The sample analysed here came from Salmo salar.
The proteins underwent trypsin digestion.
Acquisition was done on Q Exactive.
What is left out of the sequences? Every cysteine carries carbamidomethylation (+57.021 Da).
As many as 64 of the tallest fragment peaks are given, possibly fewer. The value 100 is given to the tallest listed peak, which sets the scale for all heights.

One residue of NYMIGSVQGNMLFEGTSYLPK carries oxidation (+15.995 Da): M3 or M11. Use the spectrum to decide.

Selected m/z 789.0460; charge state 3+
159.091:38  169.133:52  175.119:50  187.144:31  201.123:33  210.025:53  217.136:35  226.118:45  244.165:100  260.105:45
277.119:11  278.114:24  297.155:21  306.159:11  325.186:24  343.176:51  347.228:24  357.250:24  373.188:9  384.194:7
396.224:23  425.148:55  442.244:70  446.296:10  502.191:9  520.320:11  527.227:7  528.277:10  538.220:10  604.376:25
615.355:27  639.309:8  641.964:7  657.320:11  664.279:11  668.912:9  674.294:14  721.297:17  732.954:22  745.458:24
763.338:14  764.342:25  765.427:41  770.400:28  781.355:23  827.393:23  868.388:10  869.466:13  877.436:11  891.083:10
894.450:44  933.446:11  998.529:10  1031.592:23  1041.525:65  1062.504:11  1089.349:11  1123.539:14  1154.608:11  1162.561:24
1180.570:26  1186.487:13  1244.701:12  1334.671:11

The signal assigned to b3 at 425.148 and b7 at 781.355 is compatible with M3 and not with M11. It sits on M3: NYM[Oxidation]IGSVQGNMLFEGTSYLPK.

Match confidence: 0.99
Annotation: 244.165 -> y2 | 357.250 -> y3 | 520.320 -> y4 | 894.450 -> y8 | 1041.525 -> y9 | 1154.608 -> y10 | 278.114 -> b2 | 425.148 -> b3 | 781.355 -> b7 | 877.436 -> y8-NH3 | 260.105 -> b2-H2O | 664.279 -> b6-H2O | 763.338 -> b7-H2O